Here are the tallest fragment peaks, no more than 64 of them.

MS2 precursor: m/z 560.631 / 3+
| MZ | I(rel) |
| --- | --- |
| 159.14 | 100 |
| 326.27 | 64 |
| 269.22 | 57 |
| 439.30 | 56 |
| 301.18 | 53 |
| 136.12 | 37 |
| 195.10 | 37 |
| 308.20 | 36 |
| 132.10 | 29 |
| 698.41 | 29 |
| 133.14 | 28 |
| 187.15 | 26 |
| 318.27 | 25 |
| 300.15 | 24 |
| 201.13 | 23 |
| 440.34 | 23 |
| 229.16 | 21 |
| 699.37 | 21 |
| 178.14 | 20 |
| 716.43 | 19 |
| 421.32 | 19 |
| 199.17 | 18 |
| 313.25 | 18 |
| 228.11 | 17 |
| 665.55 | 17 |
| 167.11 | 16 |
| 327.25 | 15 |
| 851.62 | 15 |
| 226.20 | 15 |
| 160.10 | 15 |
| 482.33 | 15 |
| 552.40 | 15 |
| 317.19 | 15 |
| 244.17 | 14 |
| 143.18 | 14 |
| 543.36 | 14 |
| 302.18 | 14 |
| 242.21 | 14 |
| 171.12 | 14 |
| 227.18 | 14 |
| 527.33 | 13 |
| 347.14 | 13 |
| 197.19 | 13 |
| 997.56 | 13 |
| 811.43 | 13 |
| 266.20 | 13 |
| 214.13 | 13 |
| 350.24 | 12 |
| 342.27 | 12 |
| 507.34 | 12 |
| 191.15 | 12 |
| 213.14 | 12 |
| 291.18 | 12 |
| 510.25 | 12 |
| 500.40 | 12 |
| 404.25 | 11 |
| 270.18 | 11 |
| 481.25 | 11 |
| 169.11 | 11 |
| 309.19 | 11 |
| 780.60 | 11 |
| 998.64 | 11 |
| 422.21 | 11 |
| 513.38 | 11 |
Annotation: y1 +L 132.10, y2 +H 269.22, y3 +G 326.27, y4 +I 439.30, y5 +I 552.40, y6 +L 665.55, y7 +D 780.60, y8 +A 851.62, b2 +QL 242.21, b3 +A 313.25, b7 716.43, y3-H2O 308.20, y4-H2O 421.32, b8-H2O 811.43, y4 iso1 440.34
Sequence: QLAC(+57.02)GEGLADLIIGHL (prob. 0.99)
Theoretical neutral mass: 1678.8712 Da; Intensity explained: 31%; Backbone bonds with an ion: 11 of 15; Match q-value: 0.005; Termini: one end was not made by the enzyme; Order taken from the database: Q1-L2, C4-G7

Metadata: Proteins were proteolysed with trypsin. Precursors were fragmented using HCD. Fragment tolerance: 0.5 m/z.